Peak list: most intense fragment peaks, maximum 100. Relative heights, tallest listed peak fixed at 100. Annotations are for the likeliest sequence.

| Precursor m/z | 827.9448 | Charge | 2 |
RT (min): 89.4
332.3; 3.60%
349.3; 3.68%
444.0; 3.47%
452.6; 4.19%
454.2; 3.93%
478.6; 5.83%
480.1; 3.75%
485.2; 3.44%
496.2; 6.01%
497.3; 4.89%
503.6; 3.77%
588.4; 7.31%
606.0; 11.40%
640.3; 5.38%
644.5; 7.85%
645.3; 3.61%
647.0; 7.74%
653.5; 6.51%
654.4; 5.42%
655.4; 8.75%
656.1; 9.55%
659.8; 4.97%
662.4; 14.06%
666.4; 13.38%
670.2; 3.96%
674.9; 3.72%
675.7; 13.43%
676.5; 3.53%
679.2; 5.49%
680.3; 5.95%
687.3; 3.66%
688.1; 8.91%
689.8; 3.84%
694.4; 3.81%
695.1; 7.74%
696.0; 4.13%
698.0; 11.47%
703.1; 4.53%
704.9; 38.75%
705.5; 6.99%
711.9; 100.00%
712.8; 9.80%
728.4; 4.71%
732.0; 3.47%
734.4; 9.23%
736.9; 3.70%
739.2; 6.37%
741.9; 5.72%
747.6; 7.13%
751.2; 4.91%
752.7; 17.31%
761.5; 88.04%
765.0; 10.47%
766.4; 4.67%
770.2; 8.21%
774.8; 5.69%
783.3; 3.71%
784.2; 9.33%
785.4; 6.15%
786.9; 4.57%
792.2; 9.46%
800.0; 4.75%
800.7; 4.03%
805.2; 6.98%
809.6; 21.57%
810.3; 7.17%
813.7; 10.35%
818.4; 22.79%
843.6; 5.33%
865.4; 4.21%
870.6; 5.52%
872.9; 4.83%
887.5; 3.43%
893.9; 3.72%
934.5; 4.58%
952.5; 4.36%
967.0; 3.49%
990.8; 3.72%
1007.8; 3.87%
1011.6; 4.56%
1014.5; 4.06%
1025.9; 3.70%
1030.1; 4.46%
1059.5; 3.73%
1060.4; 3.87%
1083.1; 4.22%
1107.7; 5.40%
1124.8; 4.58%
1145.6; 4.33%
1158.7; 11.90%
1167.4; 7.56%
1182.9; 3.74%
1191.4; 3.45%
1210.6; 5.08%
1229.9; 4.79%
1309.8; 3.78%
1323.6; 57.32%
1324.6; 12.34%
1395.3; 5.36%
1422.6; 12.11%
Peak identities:
mz,ion
332.3,y3
480.1,b5-NH3
606.0,b11(2+)
662.4,b12(2+)
711.9,b13(2+)
761.5,b14(2+)
809.6,y7
1011.6,y9
1158.7,y10
1210.6,b11
1323.6,b12
1324.6,b12 iso1
1422.6,b13
Match: LGLNVFSDNHLIVVD [98%]
Mods: none
Theoretical neutral mass: 1653.8726 Da
Precursor mass error: +1.5 ppm
Matched intensity: 38%
Cleavages seen: 7 of 14
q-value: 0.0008

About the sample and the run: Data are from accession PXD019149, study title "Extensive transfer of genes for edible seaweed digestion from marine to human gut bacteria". Source organism: Bacteroides thetaiotaomicron. Sample conditions: strain: 3731. The digesting enzyme was trypsin. The peptide ions were fragmented by CID; the mass spectrometer was LTQ Orbitrap Classic. Fragment m/z values are accurate only to about 0.5.